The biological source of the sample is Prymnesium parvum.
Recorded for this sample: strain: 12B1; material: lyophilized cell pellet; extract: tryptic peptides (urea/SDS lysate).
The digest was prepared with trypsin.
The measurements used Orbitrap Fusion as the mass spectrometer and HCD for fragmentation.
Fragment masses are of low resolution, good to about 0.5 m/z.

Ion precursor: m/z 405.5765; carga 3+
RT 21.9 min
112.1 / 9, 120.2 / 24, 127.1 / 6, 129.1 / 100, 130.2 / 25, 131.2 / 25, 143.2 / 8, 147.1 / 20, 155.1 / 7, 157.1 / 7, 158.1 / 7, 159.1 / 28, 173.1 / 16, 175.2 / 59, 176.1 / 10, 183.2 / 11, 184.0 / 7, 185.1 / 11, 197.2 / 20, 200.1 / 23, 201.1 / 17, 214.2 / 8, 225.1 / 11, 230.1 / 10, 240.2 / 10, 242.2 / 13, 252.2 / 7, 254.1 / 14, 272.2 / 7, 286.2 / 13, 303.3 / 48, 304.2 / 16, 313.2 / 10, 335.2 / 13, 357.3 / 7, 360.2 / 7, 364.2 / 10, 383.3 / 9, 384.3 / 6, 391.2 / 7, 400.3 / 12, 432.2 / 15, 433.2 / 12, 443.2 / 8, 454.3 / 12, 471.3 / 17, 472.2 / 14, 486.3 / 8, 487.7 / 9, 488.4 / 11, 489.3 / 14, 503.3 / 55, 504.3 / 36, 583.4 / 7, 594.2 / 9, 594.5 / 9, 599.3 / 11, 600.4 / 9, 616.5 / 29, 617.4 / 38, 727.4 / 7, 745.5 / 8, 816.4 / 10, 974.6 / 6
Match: KLSAAQLAEKR (confidence 99%)
Precursor error: -5.4 ppm; Bonds covered: 8 of 10; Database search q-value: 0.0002; Protein: Uncharacterized protein (AB1Y20_000587, A0AB34K9H1); Location: 169-179; Organism: Prymnesium parvum
Ion assignments:
112.1 / 9 "?", 120.2 / 24 "?", 127.1 / 6 "?", 129.1 / 100 "?", 130.2 / 25 "?", 131.2 / 25 "?", 143.2 / 8 "?", 147.1 / 20 "?", 155.1 / 7 "?", 157.1 / 7 "y1-H2O", 158.1 / 7 "y1-NH3", 159.1 / 28 "?", 173.1 / 16 "?", 175.2 / 59 "y1", 176.1 / 10 "?", 183.2 / 11 "?", 184.0 / 7 "?", 185.1 / 11 "?", 197.2 / 20 "?", 200.1 / 23 "?", 201.1 / 17 "?", 214.2 / 8 "a2", 225.1 / 11 "?", 230.1 / 10 "?", 240.2 / 10 "?", 242.2 / 13 "b2", 252.2 / 7 "y4++", 254.1 / 14 "?", 272.2 / 7 "?", 286.2 / 13 "y2-NH3", 303.3 / 48 "y2", 304.2 / 16 "?", 313.2 / 10 "?", 335.2 / 13 "?", 357.3 / 7 "?", 360.2 / 7 "?", 364.2 / 10 "?", 383.3 / 9 "b8-H2O++ or b4-NH3", 384.3 / 6 "?", 391.2 / 7 "?", 400.3 / 12 "b4", 432.2 / 15 "y3", 433.2 / 12 "?", 443.2 / 8 "?", 454.3 / 12 "?", 471.3 / 17 "b5", 472.2 / 14 "?", 486.3 / 8 "y4-NH3", 487.7 / 9 "?", 488.4 / 11 "?", 489.3 / 14 "?", 503.3 / 55 "y4", 504.3 / 36 "?", 583.4 / 7 "?", 594.2 / 9 "?", 594.5 / 9 "?", 599.3 / 11 "b6", 600.4 / 9 "?", 616.5 / 29 "y5", 617.4 / 38 "?", 727.4 / 7 "y6-NH3", 745.5 / 8 "?", 816.4 / 10 "?", 974.6 / 6 "?"